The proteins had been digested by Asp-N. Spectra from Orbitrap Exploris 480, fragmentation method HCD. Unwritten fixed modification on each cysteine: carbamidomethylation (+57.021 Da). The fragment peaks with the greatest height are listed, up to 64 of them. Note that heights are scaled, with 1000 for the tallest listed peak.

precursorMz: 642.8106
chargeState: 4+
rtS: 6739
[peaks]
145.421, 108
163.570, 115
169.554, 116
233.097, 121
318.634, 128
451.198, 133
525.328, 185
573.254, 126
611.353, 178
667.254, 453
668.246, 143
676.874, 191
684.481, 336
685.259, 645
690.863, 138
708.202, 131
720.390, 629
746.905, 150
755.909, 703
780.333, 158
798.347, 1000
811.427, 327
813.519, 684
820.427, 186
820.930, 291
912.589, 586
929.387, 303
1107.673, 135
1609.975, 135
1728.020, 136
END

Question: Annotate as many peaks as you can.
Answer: y6 = 684.481, y7 = 813.519, y8 = 912.589, y9++ = 525.328, y11++ = 611.353, y12++ = 676.874, y13++ = 720.390, y14++ = 755.909, y15++ = 820.427, b6 = 685.259, b7 = 798.347, b8 = 929.387, y14-H2O++ = 746.905, y15-H2O++ = 811.427, b6-H2O = 667.254, b7-H2O = 780.333, y15++ isotope = 820.930

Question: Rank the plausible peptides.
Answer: DEMHTALMEASMDGHVEVARLLL
Reliability: near certain, 99%

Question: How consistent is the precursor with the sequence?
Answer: Calc. m/z 642.8118, error -1.9 ppm.